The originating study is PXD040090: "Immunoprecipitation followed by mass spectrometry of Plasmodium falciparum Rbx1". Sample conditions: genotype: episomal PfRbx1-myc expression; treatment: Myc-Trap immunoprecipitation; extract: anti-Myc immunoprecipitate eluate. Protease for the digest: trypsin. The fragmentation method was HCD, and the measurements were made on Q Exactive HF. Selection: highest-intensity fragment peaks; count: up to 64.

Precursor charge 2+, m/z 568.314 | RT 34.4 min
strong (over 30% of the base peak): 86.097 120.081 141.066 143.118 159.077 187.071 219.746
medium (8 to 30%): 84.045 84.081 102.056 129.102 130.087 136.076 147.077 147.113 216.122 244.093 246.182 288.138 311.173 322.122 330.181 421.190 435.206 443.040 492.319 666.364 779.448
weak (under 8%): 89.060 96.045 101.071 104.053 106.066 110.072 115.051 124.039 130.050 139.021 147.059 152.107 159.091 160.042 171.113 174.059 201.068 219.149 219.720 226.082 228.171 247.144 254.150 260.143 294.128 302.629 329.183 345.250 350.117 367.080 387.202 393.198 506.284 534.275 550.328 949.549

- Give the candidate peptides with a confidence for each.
    GEGILC(+71.04)FVVK | 90%

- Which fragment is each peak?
  y1 +K (147.113); y2 +V (246.182); y3 +V (345.250); y4 +F (492.319); y5 +C(+71.04) (666.364); y6 +L (779.448); y8 +GI (949.549); b2 +GE (187.071); b3 +G (244.093); y1-H2O (129.102); y1-NH3 (130.087); y2-H2O (228.171); b3-H2O (226.082); a2 (159.077); int. GI-CO (143.118); int. GI (171.113); int. FV-CO (219.149); int. FV (247.144); int. LC(+71.04)-CO (260.143); int. LC(+71.04) (288.138); int. C(+71.04)F-CO (294.128); int. C(+71.04)F (322.122); int. C(+71.04)FV (421.190); int. LC(+71.04)F (435.206); int. LC(+71.04)FV (534.275); immonium E-H2O (84.045); immonium K-NH3 (84.081); immonium L/I (86.097); immonium E (102.056); immonium F (120.081)

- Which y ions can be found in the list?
  y1, y2, y3, y4, y5, y6 and y8.

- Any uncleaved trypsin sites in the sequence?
  No site was missed.

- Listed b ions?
  b2 and b3.